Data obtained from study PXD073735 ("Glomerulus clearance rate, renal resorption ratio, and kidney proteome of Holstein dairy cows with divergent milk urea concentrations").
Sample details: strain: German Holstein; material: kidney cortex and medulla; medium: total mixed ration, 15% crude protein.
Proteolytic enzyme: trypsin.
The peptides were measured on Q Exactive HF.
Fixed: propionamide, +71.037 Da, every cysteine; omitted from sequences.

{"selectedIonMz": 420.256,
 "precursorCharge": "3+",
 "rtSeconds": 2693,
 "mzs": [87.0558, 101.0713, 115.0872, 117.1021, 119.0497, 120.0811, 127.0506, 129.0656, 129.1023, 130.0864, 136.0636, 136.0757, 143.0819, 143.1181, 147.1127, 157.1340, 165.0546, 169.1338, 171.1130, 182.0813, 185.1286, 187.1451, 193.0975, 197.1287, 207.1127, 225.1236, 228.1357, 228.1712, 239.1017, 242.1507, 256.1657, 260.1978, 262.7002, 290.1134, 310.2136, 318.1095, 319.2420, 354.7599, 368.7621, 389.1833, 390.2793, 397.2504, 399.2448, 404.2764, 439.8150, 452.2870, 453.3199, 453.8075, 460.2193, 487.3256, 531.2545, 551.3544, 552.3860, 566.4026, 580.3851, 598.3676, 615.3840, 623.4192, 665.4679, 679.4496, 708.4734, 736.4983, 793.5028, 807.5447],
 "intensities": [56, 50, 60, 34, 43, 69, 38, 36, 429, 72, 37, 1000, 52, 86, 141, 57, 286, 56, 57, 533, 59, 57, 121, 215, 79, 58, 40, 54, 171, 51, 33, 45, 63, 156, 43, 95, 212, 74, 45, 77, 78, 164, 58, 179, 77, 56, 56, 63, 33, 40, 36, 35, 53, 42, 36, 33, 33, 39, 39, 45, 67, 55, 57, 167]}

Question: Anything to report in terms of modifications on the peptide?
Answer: Modifications to report: none.

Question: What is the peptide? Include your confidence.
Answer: VKKPVIAAVNGY [0.99]

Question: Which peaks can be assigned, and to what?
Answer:
136.08 Y immonium
182.08 y1
404.28 b8(2+)
239.10 y2
807.54 b8
453.81 b9(2+)
87.06 N immonium
453.32 b4
452.29 int PVIAA
736.50 b7
228.17 b2
552.39 b5
242.15 int AAV
368.76 b7(2+)
310.21 int PVI
665.47 b6
551.35 int PVIAAV
256.17 int IAA

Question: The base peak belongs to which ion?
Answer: m/z 136.0757 is Y immonium: the immonium ion of tyrosine.

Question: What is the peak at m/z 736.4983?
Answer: m/z: 736.4983 | Ion: b7 | Description: the first 7 residues (VKKPVIA), charge 1+

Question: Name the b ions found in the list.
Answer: b2, b4, b5, b6, b7, b8 and b9.

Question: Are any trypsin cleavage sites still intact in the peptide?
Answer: 1, on the C-terminal side of K2.